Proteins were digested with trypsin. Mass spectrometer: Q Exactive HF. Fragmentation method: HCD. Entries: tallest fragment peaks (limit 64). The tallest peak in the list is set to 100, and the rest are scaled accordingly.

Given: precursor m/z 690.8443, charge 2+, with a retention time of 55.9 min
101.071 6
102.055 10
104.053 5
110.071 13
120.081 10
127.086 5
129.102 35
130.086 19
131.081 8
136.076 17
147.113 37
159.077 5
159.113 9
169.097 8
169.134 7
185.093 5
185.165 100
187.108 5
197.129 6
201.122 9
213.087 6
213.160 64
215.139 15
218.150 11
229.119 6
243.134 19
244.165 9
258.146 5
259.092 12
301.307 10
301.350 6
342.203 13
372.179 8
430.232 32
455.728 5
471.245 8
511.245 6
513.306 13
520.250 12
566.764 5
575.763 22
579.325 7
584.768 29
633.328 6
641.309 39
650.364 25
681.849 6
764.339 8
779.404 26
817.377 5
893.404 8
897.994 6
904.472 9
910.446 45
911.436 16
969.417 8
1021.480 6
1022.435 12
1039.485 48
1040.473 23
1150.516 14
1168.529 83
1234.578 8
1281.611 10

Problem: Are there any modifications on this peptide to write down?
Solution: No, there is none to report.

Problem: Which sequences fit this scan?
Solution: VLEEMEARFEK [secure, 99%]

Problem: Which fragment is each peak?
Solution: y1 +K = 147.113, y4 +RFE = 579.325, y5 +A = 650.364, y6 +E = 779.404, y7 +M = 910.446, y7²⁺ = 455.728, y8 +E = 1039.485, y8²⁺ = 520.250, y9 +E = 1168.529, y9²⁺ = 584.768, y10 +L = 1281.611, y10²⁺ = 641.309, b2 +VL = 213.160, b3 +E = 342.203, b4 +E = 471.245, b10 = 1234.578, y1-H2O = 129.102, y1-NH3 = 130.086, y2-H2O = 258.146, y8-H2O = 1021.480, y8-H2O²⁺ = 511.245, y9-H2O = 1150.516, y9-H2O²⁺ = 575.763, a2 = 185.165, internal-LE-CO = 215.139, internal-LE = 243.134, internal-EE = 259.092, internal-LEE = 372.179, imm. E = 102.055, imm. M = 104.053, imm. F = 120.081

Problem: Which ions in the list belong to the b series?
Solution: b2, b3, b4 and b10.

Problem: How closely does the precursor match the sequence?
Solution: -1.1 ppm, based on a calculated m/z of 690.8450.

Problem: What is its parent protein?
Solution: Protein lin-7 homolog A (Lin7a, Q8JZS0), residues 192 to 202 (not unique: other genes encoding it, 1).

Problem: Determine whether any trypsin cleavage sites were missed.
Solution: 1 (after R8).